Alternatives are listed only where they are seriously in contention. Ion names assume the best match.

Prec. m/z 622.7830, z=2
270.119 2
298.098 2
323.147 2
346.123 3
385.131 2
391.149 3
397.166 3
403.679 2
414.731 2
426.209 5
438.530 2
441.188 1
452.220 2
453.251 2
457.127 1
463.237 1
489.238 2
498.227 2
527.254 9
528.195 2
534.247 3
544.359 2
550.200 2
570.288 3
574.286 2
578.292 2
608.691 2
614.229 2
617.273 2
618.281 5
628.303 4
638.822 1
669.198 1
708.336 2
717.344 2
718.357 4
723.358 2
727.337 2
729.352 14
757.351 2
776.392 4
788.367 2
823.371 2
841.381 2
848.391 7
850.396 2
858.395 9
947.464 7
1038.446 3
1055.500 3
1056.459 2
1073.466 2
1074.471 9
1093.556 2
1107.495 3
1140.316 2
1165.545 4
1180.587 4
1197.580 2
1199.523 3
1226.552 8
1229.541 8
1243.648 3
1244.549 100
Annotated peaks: 489.238 y5; 618.281 y6 +E; 717.344 y7 +V; 848.391 y8 +M; 947.464 y9 +V; 1107.495 y10 +C[Carbamidomethyl]; 298.098 b2 +HC[Carbamidomethyl]; 397.166 b3 +V; 528.195 b4 +M; 1244.549 p
Proposed sequence: HC[Carbamidomethyl]VMVEAAGDR
Match probability: 90%
PTMs: carbamidomethylation on C2
Mass error: +6.2 ppm
Matched intensity: 45%
Cleavages seen: 6 of 10
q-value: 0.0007
Organism: Mus musculus
Measured neutral mass: 1243.551 Da

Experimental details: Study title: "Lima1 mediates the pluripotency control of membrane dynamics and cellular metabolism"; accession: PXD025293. The sample analysed here came from Mus musculus. Sample conditions: treatment: proximity-dependent biotinylation of Lima1 interactors; extract: anti-biotin antibody enrichment of biotinylated peptides. Proteins were proteolysed with trypsin. The mass spectrometer was timsTOF Pro. Charge deconvolution was applied to those fragments whose charge was readable.